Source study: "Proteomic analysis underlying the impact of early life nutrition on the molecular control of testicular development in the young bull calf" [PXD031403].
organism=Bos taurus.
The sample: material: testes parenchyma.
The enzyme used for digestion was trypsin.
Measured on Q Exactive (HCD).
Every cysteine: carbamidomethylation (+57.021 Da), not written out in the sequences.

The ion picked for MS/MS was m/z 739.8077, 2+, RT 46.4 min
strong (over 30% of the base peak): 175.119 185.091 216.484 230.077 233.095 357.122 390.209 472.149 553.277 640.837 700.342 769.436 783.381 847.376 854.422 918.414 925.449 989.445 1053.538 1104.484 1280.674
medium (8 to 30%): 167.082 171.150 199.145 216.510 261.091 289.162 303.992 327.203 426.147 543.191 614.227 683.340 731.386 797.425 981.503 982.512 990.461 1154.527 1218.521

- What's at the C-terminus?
  R = arginine.

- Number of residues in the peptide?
  Length: 12 residues.

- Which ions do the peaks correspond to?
  175.119 y1
289.162 y2
390.209 y3
553.277 y4
700.342 y5
847.376 y6
918.414 y7
989.445 y8
1104.484 y9
1218.521 y10
261.091 b2
783.381 y6-CH4SO
854.422 y7-CH4SO
925.449 y8-CH4SO
1154.527 y10-CH4SO
357.122 b3-H2O
472.149 b4-H2O
543.191 b5-H2O
614.227 b6-H2O
233.095 a2
230.077 internal ND

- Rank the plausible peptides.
    EMNDAAM(ox)FYTNR | 0.99